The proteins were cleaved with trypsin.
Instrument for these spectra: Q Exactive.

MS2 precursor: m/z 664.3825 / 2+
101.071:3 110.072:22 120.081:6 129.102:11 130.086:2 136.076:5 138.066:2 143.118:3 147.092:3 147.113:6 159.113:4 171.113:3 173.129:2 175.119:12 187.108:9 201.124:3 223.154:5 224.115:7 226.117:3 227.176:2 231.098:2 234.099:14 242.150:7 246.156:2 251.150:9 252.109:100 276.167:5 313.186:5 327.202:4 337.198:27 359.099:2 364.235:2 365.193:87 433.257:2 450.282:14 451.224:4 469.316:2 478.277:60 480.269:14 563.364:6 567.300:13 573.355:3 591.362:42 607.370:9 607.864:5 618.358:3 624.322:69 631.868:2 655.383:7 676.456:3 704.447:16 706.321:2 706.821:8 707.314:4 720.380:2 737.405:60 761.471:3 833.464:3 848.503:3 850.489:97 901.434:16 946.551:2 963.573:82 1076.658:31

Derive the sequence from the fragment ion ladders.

A neutral mass of 1326.750 Da follows from the precursor at m/z 664.3825 with charge 2+.

y ions in order from the C-terminus, measured from water plus a proton (19.018):
y1 175.119: +156.101 = R
y2 246.156: +71.037 = A
y4 480.269: +234.113 = a gap that may be A + Y, or F + S, or H + P (this step gives no order)
y5 567.300: +87.031 = S
y6 624.322: +57.022 = G
y7 737.405: +113.083 = L/I
y8 850.489: +113.084 = L/I
y9 963.573: +113.084 = L/I
y10 1076.658: +113.085 = L/I
What is left from the last y ion to MH+: 251.10 = a gap that may be H + N (this step gives no order)

b ladder, starting at 1.007 for a proton, read from the N-terminus:
b? 252.109: +251.102 = a gap that may be H + N (this step gives no order)
b? 365.193: +113.084 = L/I
b? 478.277: +113.084 = L/I
b? 591.362: +113.085 = L/I
b? 704.447: +113.085 = L/I
b? 761.471: +57.024 = G
b? 848.503: +87.032 = S

These singly charged ions give only part of the sequence: [251.102]LLLLGS[234.113]AR. Leu and Ile weigh the same, so both are written L.

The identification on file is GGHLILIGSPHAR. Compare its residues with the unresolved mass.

GGH weighs 251.102, for the gap of 251.102.
PH weighs 234.112, for the gap of 234.113.
Its calculated mass is 1326.752 Da, and the precursor gives 1326.750.

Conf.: 99%
Explained peaks: immonium H at 110.072 | internal IG-28 at 143.118 | internal IG at 171.113 | y1 at 175.119 | internal HL-28 at 223.154 | a3 at 224.115 | internal LI at 227.176 | b3-18 at 234.099 | y2 at 246.156 | internal HL at 251.150 | b3 at 252.109 | a4 at 337.198 | internal HLI at 364.235 | b4 at 365.193 | a5 at 450.282 | b5 at 478.277 | y4 at 480.269 | a6 at 563.364 | y5 at 567.300 | b6-18 at 573.355 | b6 at 591.362 | y6 at 624.322 | prec-18^2 at 655.383 | b7 at 704.447 | y7-17 at 720.380 | y7 at 737.405 | b8 at 761.471 | y8-17 at 833.464 | b9 at 848.503 | y8 at 850.489 | y9-17 at 946.551 | y9 at 963.573 | y10 at 1076.658